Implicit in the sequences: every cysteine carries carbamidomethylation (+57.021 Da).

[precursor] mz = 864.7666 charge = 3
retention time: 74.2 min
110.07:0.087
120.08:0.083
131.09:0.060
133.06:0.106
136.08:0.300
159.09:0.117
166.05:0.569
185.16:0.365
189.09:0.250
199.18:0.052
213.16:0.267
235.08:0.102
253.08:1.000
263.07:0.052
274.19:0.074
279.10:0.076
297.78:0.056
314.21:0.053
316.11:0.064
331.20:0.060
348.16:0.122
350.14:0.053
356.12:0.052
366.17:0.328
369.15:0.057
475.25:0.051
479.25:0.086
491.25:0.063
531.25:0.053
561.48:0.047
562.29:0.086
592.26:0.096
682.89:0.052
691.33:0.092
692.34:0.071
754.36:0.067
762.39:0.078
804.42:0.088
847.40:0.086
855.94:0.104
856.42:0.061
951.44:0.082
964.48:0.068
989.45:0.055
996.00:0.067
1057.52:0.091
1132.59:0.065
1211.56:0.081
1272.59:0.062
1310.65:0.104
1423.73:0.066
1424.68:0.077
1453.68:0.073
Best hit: VLYDAEISQIHQSVTDTNVILSM[+15.9949]
Conf.: strong
Molecular formula: C112H182N28O40S
Calculated mass: 2591.2789 Da
Source protein: Keratin, type II cytoskeletal 2 epidermal (KRT2, P35908)
Taxon: Homo sapiens
Fragment ions: 253.08 is y2; 166.05 is y1; 185.16 is a2; 366.17 is y3; 136.08 is imm(Y); 213.16 is b2; 189.09 is y2-CH4SO; 348.16 is y3-H2O; 235.08 is y2-H2O; 691.33 is b6; 1057.52 is b19^2; 804.42 is b7; 110.07 is imm(H); 479.25 is y4; 562.29 is b5; 279.10 is internal-YD; 1132.59 is b10; 316.11 is internal-DAE; 491.25 is b4; 314.21 is internal-ILS

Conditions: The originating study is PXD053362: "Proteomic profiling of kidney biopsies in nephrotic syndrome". This one is from Homo sapiens. Recorded for this sample: material: laser-microdissected kidney biopsy tissue (FFPE); clinical group: idiopathic nephrotic syndrome. The proteins were cleaved with trypsin. The instrument was Orbitrap Exploris 480, and the fragmentation method was HCD.